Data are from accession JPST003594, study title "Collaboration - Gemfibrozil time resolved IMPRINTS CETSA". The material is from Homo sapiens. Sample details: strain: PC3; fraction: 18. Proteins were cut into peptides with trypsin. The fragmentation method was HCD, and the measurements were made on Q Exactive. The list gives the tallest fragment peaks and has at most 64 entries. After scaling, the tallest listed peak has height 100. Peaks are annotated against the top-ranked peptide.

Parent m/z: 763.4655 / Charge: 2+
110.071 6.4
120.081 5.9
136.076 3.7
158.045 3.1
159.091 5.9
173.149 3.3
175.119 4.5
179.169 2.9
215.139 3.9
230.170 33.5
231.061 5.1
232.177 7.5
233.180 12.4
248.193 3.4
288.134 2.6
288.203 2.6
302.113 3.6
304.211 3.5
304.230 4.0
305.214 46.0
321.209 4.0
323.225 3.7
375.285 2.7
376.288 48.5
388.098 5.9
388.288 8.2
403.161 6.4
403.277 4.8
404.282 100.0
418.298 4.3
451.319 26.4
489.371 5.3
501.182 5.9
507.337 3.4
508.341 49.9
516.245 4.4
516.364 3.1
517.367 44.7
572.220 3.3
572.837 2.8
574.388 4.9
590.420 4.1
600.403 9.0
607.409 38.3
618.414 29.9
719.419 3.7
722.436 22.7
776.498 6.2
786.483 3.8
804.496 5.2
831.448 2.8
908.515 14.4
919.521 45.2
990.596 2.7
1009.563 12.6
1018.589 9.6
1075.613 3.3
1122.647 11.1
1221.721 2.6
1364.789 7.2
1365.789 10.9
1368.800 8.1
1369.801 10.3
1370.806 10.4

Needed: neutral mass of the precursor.
Applying (m/z − 1.00728) × 2 yields 1524.916 Da.

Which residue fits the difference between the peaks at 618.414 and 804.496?
Between the peaks lies a gap of 186.082, matching tryptophan (W), for which the residue mass is 186.079.

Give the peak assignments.
159.091: Imm-W; 215.139: int LT; 288.134: int TW; 302.113: int WD; 305.214: tag ion; 376.288: a1; 403.161: int TWD; 404.282: b1; 451.319: y1; 489.371: a2; 508.341: y2; 516.245: int LTWD; 517.367: b2; 590.420: a3; 600.403: b3-H2O; 607.409: y3; 618.414: b3; 722.436: y4; 776.498: a4; 786.483: b4-H2O; 804.496: b4; 908.515: y5; 919.521: b5; 990.596: a6; 1009.563: y6; 1018.589: b6; 1075.613: b7; 1122.647: y7

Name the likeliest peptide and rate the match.
(+304.21)-VLTWDVGK(+304.21) (99%)

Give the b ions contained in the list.
b1, b2, b3, b4, b5, b6 and b7.

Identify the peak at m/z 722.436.
Identity of m/z 722.436: y4 - the last 4 residues (DVGK), charge 1+.